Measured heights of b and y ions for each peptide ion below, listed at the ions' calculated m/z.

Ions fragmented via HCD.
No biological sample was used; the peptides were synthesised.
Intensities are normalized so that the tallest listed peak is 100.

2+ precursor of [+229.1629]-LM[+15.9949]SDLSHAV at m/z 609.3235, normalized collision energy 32
```
118.0863 (2) y1
189.1234 (6) y2
326.1823 (28) y3
343.2543 (4) b1
413.2143 (6) y4
515.2654 (83) b7^2
526.2984 (10) y5
550.7840 (62) b8^2
577.3217 (100) b3
692.3486 (27) b4
805.4327 (25) b5
892.4647 (94) b6
```

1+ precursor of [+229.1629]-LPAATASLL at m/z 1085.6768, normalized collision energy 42
```
245.1860 (2) y2
343.2543 (100) b1
440.3070 (16) b2
511.3441 (26) b3
582.3813 (17) b4
683.4290 (9) b5
754.4661 (4) b6
841.4981 (2) b7
```

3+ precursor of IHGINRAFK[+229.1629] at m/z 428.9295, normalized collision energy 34
```
251.1503 (11) b2
308.1717 (1) b3
376.2757 (5) y1
432.7663 (3) y5^2
489.3083 (6) y6^2
517.8190 (100) y7^2
523.3442 (4) y2
586.3485 (13) y8^2
594.3813 (4) y3
```

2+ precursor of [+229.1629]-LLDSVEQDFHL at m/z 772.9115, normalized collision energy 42
```
269.1608 (99) y2
343.2543 (60) b1
416.2292 (11) y3
456.3383 (29) b2
531.2562 (4) y4
571.3653 (100) b3
658.3973 (79) b4
757.4657 (47) b5
788.3574 (1) y6
886.5083 (34) b6
1014.5669 (9) b7
1129.5939 (48) b8
1276.6622 (3) b9
```

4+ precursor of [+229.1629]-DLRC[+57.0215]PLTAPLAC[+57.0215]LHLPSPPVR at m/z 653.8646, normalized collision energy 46
```
175.1190 (32) y1
234.6501 (3) y4^2
307.6948 (7) b3^2
345.1971 (34) b1
371.2401 (7) y3
387.7101 (4) b4^2
458.2812 (18) b2
468.2929 (31) y4
492.7785 (7) b6^2
543.3024 (30) b7^2
555.3250 (11) y5
578.8209 (79) b8^2
614.3823 (3) b3
627.3473 (46) b9^2
652.3777 (100) y6
683.8893 (76) b10^2
719.4079 (46) b11^2
765.4617 (14) y7
799.4232 (14) b12^2
902.5207 (8) y8
1085.5975 (3) b7
1156.6346 (8) b8
1437.8086 (3) b11
```

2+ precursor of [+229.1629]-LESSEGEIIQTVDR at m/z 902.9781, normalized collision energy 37
```
175.1190 (100) y1
290.1459 (7) y2
343.2543 (38) b1
389.2143 (6) y3
472.2969 (35) b2
490.2620 (9) y4
559.3289 (13) b3
618.3206 (7) y5
646.3609 (10) b4
731.4046 (7) y6
775.4035 (16) b5
832.4250 (12) b6
844.4887 (11) y7
961.4676 (54) b7
973.5313 (2) y8
1030.5527 (17) y9
1074.5516 (28) b8
1159.5953 (5) y10
1187.6357 (11) b9
1246.6273 (6) y11
1315.6943 (5) b10
1333.6594 (15) y12
1462.7020 (13) y13
1630.8373 (7) b13
```

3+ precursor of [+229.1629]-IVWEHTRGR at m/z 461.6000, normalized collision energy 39
```
175.1190 (100) y1
194.6244 (3) y3^2
232.1404 (23) y2
245.1482 (8) y4^2
313.6777 (69) y5^2
343.2543 (65) b1
378.1990 (7) y6^2
388.2415 (6) y3
442.3227 (91) b2
447.7554 (16) b5^2
471.2386 (23) y7^2
489.2892 (12) y4
498.2792 (7) b6^2
520.7728 (36) y8^2
626.3481 (12) y5
628.4020 (42) b3
755.3907 (3) y6
757.4446 (39) b4
```

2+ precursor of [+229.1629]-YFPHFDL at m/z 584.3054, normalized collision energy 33
```
132.1019 (2) y1
247.1288 (7) y2
387.7104 (94) b4^2
393.2336 (14) b1
394.1973 (3) y3
461.2447 (13) b5^2
518.7581 (78) b6^2
531.2562 (4) y4
540.3019 (100) b2
628.3090 (5) y5
637.3547 (23) b3
774.4136 (25) b4
```

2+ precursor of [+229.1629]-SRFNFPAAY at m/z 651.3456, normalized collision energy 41
```
182.0812 (59) y1
253.1183 (17) y2
317.2022 (6) b1
324.1554 (3) y3
367.7110 (43) b4^2
421.2082 (16) y4
441.2452 (30) b5^2
473.3033 (12) b2
489.7716 (100) b6^2
525.2901 (48) b7^2
560.8087 (4) b8^2
568.2766 (4) y5
620.3718 (10) b3
734.4147 (45) b4
881.4831 (28) b5
978.5359 (7) b6
1049.5730 (10) b7
```